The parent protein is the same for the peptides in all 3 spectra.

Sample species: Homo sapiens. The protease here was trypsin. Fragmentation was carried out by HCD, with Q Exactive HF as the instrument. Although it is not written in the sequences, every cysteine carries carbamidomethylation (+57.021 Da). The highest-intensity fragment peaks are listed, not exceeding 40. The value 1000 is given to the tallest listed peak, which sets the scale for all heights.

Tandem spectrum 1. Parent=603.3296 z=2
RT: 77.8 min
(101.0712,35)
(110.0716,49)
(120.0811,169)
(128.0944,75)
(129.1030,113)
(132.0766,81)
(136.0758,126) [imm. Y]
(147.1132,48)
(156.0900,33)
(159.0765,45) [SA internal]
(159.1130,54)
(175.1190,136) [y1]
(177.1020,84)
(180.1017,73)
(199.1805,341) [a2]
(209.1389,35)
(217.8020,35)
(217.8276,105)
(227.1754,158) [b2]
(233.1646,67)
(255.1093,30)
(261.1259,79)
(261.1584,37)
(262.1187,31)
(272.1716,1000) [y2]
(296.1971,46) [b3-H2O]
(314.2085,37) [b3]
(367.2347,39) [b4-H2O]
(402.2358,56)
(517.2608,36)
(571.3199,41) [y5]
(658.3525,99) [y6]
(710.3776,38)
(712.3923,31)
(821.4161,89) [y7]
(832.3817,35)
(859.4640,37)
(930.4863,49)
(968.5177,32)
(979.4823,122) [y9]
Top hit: LLSAYSAIDPR [0.99]

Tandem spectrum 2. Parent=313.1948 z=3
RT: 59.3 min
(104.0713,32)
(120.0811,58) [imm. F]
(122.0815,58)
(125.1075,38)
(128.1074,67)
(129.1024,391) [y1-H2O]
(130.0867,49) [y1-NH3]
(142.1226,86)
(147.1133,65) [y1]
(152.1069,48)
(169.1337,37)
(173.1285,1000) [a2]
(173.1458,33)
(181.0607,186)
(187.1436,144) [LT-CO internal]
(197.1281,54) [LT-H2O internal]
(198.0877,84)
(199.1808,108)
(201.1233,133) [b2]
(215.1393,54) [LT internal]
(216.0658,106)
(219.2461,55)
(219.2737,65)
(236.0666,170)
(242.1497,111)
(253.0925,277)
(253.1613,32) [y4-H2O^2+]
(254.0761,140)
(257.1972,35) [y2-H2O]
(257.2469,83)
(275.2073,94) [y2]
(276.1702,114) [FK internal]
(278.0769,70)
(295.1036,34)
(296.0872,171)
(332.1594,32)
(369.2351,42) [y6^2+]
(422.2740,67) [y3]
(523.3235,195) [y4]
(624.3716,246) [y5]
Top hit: SLLTTFKK [0.99]

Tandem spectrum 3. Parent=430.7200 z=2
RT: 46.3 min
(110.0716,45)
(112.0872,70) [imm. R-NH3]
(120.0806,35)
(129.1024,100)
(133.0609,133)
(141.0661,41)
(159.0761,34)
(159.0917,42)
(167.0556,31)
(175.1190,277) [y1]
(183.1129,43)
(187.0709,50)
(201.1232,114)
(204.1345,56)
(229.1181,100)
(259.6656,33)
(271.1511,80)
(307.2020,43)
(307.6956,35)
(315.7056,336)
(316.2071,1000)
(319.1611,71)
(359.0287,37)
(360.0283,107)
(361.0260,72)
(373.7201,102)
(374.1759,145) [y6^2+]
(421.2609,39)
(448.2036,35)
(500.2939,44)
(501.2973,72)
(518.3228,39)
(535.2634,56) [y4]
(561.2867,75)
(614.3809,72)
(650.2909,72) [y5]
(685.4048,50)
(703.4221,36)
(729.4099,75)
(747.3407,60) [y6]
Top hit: LPDCSLR [0.98]

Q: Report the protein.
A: Terminal uridylyltransferase 7 (TUT7, Q5VYS8).

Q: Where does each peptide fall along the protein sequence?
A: LPDCSLR (331-337), LLSAYSAIDPR (1133-1143), SLLTTFKK (1262-1269).

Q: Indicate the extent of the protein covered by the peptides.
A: The covered part amounts to 26 of 1495 residues (2%).